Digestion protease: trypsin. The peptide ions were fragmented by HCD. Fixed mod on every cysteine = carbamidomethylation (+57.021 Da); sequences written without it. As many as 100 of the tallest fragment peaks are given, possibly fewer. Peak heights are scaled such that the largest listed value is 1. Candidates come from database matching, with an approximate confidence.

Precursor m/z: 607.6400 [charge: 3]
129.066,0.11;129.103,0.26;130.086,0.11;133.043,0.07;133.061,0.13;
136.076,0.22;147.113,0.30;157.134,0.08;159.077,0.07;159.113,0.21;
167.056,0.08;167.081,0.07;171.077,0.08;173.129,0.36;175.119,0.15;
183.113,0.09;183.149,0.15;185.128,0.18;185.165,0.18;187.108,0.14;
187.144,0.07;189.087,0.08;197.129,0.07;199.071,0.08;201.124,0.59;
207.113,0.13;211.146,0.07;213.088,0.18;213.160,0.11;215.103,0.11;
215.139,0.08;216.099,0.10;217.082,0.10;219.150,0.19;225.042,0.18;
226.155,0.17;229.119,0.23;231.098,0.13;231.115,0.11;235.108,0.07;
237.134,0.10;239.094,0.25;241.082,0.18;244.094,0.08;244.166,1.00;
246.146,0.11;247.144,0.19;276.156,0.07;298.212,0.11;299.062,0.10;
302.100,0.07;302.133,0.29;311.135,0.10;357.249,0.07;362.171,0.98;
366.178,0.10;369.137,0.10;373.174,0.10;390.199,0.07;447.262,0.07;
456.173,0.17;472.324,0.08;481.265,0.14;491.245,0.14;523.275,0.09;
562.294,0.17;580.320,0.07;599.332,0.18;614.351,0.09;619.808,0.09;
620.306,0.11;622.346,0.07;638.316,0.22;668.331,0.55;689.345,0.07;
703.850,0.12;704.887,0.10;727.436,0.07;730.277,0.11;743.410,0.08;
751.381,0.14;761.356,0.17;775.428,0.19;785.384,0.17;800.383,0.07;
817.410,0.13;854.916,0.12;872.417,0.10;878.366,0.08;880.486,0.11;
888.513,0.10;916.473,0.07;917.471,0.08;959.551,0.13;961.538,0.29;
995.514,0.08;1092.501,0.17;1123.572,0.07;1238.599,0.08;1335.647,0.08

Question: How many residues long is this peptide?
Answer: 18 residues long.

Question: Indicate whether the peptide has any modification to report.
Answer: No modifications to list.

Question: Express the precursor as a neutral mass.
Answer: The calculation (m/z − 1.00728) × 3 returns 1819.898 Da.

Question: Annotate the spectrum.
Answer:
147.113: y1 +K
244.166: y2 +P
357.249: y3 +L
880.486: y8
995.514: y9 +D
1123.572: y11 +GA
562.294: y11^2
1238.599: y12 +D
619.808: y12^2
1335.647: y13 +P
668.331: y13^2
703.850: y14^2 +A
761.356: y15^2 +D
201.124: b2 +IS
129.103: y1-18
130.086: y1-17
226.155: y2-18
183.113: b2-18
173.129: a2
244.094: int(DGA)
302.133: int(SVD)
373.174: int(SVDA)
456.173: int(PDGAD)
620.306: y12^2 13C

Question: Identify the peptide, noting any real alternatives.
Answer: ISVDAPDGADHGEVTLPK
Confidence in the match: 0.99
Lower-ranked matches: -
Apparently also in the isolation window: LALVQAENDIK, 2+, precursor 607.34. Ions: b2 185.128, b3 298.212, y6 689.345, y7 817.410, y8 916.473